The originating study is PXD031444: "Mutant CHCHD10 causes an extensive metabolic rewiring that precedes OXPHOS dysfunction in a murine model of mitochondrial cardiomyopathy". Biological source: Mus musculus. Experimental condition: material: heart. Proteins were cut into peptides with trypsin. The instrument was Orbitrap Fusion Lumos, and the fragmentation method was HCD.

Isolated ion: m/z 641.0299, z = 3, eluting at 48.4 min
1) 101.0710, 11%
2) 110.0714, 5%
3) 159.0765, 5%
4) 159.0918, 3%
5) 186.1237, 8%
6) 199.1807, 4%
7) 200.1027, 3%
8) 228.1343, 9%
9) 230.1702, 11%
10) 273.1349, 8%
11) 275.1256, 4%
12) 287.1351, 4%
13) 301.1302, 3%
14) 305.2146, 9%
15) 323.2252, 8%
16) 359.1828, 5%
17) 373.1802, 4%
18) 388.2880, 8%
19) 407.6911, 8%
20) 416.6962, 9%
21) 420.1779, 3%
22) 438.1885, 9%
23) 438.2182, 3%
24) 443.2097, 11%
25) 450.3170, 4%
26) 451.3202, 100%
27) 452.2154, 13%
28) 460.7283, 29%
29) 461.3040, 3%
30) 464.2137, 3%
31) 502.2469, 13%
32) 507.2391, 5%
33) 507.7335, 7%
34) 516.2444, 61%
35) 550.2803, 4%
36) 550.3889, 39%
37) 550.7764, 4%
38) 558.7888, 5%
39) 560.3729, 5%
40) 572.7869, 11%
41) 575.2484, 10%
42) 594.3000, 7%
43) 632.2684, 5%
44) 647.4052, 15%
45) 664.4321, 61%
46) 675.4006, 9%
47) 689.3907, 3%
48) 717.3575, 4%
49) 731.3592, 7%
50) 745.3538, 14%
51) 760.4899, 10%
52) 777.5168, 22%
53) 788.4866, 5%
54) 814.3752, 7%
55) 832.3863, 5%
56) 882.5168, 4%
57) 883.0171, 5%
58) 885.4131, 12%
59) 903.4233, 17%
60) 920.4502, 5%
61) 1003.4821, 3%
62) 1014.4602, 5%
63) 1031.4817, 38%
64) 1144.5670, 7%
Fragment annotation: y1 = 451.32, y2 = 550.39, y3 = 664.43, y4 = 777.52, b2 = 301.13, b3 = 438.19, b4 = 575.25, b5 = 632.27, b6 = 745.35, b6(2+) = 373.18, b7 = 832.39, b7(2+) = 416.70, b8 = 903.42, b8(2+) = 452.22, b9 = 1031.48, b9(2+) = 516.24, b10 = 1144.57, b10(2+) = 572.79, y3-17 = 647.41, y4-17 = 760.49, b3-18 = 420.18, b7-18 = 814.38, b7-18(2+) = 407.69, b8-18 = 885.41, b8-18(2+) = 443.21, b9-17 = 1014.46, b9-18(2+) = 507.24, b9-17(2+) = 507.73, a2 = 273.13, a6 = 717.36, a9 = 1003.48, SA internal = 159.08, AQ internal = 200.10, LN internal = 228.13, HH internal = 275.13, SAQ internal = 287.14, imm(Q) = 101.07, imm(H) = 110.07, imm(W) = 159.09, whole tag = 305.21
First choice: NWHHGLSAQILNVK[TMTpro] [confident, 99%]
Modified residues: a TMTpro tag on K14
Molecular formula: C81[13C]7H138N24[15N]2O22
Mass error: +1.3 ppm
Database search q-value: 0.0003
Protein's organism: Mus musculus
Neutral mass: 1920.068 Da
Order not fixed by the main ion series: N1-W2